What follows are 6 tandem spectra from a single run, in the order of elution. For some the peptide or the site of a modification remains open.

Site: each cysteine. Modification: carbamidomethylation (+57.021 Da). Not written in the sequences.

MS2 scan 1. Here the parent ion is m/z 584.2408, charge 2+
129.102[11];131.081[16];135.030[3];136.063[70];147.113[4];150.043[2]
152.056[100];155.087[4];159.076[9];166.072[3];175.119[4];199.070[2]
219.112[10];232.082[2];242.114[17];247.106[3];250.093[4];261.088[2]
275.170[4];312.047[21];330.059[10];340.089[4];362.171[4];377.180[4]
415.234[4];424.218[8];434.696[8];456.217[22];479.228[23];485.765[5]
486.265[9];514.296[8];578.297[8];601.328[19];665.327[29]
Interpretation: SAT(+79.97)YSVGM(+15.99)QK
Conf.: 0.98
Molecular formula: C45H75N12O20PS | Explained intensity: 38% | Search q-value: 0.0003
Annotation: 129.102 [y1-H2O], 131.081 [a2], 147.113 [y1], 159.076 [b2], 242.114 [b3-H3PO4], 275.170 [y2], 340.089 [b3], 456.217 [y8-H3PO4 2+], 479.228 [y4], 514.296 [y5-CH4SO], 578.297 [y5], 601.328 [y6-CH4SO], 665.327 [y6]

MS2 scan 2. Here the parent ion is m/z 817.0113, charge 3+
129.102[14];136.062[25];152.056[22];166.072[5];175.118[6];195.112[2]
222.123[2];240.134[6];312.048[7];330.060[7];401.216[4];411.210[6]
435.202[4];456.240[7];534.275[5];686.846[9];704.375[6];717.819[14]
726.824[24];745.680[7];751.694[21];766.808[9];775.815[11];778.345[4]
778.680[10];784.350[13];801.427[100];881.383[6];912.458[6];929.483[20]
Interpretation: ARNS(+79.97)GTQS(+79.97)DGEEKQPGLVMER
Conf.: 0.45
Lower-ranked matches: ARNS(+79.97)GT(+79.97)QSDGEEKQPGLVMER (confidence 0.30); ARNSGT(+79.97)QS(+79.97)DGEEKQPGLVMER (confidence 0.10)
Species: Homo sapiens
Annotation (first sequence): 175.118 [y1], 401.216 [y7 2+], 411.210 [b4-H3PO4], 435.202 [y3], 456.240 [y8-H2O 2+], 534.275 [y4], 686.846 [y12 2+], 704.375 [y6], 775.815 [b14-H3PO4 2+], 784.350 [parent-H3PO4 3+], 801.427 [y7], 912.458 [y8-NH3], 929.483 [y8]

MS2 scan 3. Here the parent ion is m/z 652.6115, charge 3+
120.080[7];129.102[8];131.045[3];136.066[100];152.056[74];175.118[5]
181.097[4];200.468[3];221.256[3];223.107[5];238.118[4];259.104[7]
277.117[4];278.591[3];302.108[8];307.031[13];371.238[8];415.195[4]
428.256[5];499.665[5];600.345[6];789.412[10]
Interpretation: unknown

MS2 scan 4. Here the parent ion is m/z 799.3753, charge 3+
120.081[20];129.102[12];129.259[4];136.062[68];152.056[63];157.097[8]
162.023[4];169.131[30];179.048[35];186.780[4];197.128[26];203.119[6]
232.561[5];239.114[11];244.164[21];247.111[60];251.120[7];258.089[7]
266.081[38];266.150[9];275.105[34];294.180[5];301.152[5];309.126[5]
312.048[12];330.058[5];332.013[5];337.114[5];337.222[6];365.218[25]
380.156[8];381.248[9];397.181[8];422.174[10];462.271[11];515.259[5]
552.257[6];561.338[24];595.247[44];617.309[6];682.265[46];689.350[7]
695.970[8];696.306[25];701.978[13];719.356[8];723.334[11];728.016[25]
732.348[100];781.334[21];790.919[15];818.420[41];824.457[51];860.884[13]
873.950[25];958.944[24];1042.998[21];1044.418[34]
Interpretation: unknown

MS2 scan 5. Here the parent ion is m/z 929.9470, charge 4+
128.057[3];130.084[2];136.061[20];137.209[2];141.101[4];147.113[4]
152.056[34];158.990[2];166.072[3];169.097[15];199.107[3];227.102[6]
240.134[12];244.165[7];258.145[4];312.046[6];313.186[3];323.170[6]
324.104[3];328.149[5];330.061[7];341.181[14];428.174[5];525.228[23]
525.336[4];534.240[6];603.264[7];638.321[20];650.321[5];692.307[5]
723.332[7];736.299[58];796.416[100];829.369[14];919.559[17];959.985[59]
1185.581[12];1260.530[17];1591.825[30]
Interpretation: RS(+79.97)PLSDPPSQDPTPAATPETPPVISAVVHATDEEK
Conf.: 0.90
Molecular formula: C157H251N42O60P | Explained intensity: 77% | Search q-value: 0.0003 | Species: Homo sapiens
Annotation: 130.084 [y1-NH3], 141.101 [internal PA-CO], 147.113 [y1], 169.097 [internal PA], 199.107 [internal PT], 227.102 [internal PE], 240.134 [internal PAA], 258.145 [y2-H2O], 324.104 [b2], 328.149 [internal TPE], 341.181 [internal TPAA], 428.174 [internal PSQD], 525.228 [internal PPSQD], 534.240 [b4], 603.264 [b5-H2O], 638.321 [b6-H3PO4], 692.307 [y6], 736.299 [b6], 796.416 [y15 2+], 829.369 [y7], 959.985 [y18 2+], 1185.581 [y11], 1260.530 [b11], 1591.825 [y15]

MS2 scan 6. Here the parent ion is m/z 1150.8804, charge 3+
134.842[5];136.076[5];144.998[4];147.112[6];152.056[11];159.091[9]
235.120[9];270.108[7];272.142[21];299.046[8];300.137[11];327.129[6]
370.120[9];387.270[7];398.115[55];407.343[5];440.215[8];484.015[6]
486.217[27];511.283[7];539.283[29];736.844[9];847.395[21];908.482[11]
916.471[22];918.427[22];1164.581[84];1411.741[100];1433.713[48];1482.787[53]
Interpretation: S(+79.97)MVWPGDGLVPDTAEPHVAPSPTLPSTEDVIR
Conf.: 0.90
Molecular formula: C149H233N38O52PS | Explained intensity: 59% | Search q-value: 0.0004 | Species: Homo sapiens
Annotation: 159.091 [imm W], 235.120 [internal PH], 270.108 [internal PGD], 299.046 [b2], 300.137 [b3-H3PO4], 327.129 [internal PGDG], 370.120 [a3], 387.270 [y3], 398.115 [b3], 440.215 [internal PGDGL], 486.217 [b4-H3PO4], 539.283 [internal PGDGLV], 908.482 [y17 2+], 916.471 [y8], 1411.741 [y13], 1482.787 [y14]

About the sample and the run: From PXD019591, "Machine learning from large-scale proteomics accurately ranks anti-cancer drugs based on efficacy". The sample was taken from Homo sapiens. Recorded for this sample: material: cancer cell line. Digestion: trypsin. Instrument: Q Exactive Plus.